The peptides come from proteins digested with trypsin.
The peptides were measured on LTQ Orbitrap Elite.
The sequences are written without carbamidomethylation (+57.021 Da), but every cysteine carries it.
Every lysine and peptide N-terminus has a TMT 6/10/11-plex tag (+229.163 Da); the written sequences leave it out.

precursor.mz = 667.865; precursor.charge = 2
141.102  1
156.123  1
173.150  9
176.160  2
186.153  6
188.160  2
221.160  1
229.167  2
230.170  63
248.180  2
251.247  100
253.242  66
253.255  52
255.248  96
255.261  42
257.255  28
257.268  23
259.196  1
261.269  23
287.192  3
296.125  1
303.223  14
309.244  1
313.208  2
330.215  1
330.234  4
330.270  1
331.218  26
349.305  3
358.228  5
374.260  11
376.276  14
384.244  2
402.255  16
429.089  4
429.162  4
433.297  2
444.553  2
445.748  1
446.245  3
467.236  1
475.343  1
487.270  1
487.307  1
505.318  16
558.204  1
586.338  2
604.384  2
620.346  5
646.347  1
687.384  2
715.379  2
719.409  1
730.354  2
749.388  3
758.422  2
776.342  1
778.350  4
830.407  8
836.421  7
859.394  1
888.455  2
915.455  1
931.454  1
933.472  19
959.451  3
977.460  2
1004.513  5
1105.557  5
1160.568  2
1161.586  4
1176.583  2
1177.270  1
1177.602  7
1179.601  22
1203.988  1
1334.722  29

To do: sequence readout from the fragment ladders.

The precursor ion (m/z 667.865, charge 2+) has a neutral mass of 1333.715 Da.

y ladder (C-terminus first), start = water + proton (19.018):
y1 376.276: +357.258 = K(+229.16)
y2 505.318: +129.042 = E
y3 620.346: +115.028 = D
y4 749.388: +129.042 = E
y5 836.421: +87.033 = S
y6 933.472: +97.051 = P
y7 1004.513: +71.041 = A
The last y ion falls 330.21 short of MH+, which corresponds to T with the terminal +229.16

From the N-terminus, the b series, with one proton (1.007) as its origin:
b1 331.218: +330.211 = T with the terminal +229.16
b2 402.255: +71.037 = A
b4 586.338: +184.083 = a gap that could be P + S
b5 715.379: +129.041 = E
b6 830.407: +115.028 = D
b7 959.451: +129.044 = E
Subtract the last b ion from the whole peptide (MH+, less water): 357.26 = K(+229.16)

The match is TAPSEDEK (calculated mass 1333.713 Da).

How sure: secure, 99%
Peak assignments: 376.276 is y1+ | 505.318 is y2+ | 620.346 is y3+ | 749.388 is y4+ | 836.421 is y5+ | 933.472 is y6+ | 467.236 is y6++ | 1004.513 is y7+ | 331.218 is b1+ | 402.255 is b2+ | 586.338 is b4+ | 715.379 is b5+ | 830.407 is b6+ | 959.451 is b7+ | 487.307 is y2-H2O+ | 915.455 is y6-H2O+ | 384.244 is b2-H2O+ | 303.223 is a1+ | 374.260 is a2+ | 687.384 is a5+ | 931.454 is a7+ | 1334.722 is p+ | 230.170 is intact tag